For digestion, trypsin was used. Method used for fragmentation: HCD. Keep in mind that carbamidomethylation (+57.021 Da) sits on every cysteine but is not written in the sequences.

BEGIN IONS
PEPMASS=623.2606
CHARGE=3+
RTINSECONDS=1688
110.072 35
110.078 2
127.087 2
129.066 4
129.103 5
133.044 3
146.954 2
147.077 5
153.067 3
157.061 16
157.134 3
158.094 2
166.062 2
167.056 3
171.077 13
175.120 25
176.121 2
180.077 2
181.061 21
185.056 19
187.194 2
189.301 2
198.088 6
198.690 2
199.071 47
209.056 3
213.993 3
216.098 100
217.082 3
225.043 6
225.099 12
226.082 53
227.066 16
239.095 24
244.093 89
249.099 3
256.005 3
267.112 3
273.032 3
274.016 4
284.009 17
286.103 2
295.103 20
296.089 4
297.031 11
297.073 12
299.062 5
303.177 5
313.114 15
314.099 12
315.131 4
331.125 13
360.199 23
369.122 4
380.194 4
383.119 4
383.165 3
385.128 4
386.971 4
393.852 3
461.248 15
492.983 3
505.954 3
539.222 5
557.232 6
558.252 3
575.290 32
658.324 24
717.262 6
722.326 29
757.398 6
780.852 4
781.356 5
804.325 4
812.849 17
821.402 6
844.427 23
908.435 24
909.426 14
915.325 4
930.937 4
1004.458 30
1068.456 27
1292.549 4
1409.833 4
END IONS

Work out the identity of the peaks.
y1+	175.120
y2+	303.177
y3+	360.199
y4+	461.248
y5+	575.290
y6+	722.326
y7+	821.402
y8+	908.435
y9+	1068.456
y11+	1292.549
y15++	812.849
b2+	244.093
b3+	331.125
y1-NH3+	158.094
y6-CH4SO+	658.324
y7-CH4SO+	757.398
y8-CH4SO+	844.427
y9-CH4SO+	1004.458
y15-CH4SO++	780.852
y15-NH3++	804.325
b2-H2O+	226.082
b2-NH3+	227.066
b3-H2O+	313.114
b3-NH3+	314.099
a2+	216.098
int(ES-H2O)	199.071
int(ES)	217.082
int(SH)	225.099
int(SASH)	383.165
int(SHC)	385.128
H immonium	110.072
C(cam) immonium	133.044
y1+ iso1	176.121
y15-CH4SO++ iso1	781.356

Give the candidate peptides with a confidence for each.
NESSSASHCSVM[+15.9949]NTGQR
Conf.: 99%

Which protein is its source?
BRCA1-associated RING domain protein 1 (BARD1, Q99728), residues 549 to 565.

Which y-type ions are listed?
y1, y2, y3, y4, y5, y6, y7, y8, y9, y11 and y15.

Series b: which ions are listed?
b2 and b3.

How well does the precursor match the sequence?
Using the theoretical m/z of 623.2601, one obtains an error of +0.8 ppm.